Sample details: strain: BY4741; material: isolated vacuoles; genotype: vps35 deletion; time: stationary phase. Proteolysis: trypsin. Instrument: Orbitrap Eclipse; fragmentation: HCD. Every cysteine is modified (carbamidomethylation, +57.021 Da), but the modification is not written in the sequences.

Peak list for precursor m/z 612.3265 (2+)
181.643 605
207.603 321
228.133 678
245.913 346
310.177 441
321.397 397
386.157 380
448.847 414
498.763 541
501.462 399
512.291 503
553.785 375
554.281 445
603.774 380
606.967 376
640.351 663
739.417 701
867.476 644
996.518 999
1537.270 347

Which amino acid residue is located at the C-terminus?
It is arginine (R).

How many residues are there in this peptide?
Residue count: 10.

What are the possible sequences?
1. VQEQVQHTVR, probability 0.99

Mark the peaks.
512.291 [y4]; 640.351 [y5]; 739.417 [y6]; 867.476 [y7]; 996.518 [y8]; 498.763 [y8(2+)]; 228.133 [b2]; 553.785 [y9-18(2+)]; 554.281 [y9-17(2+)]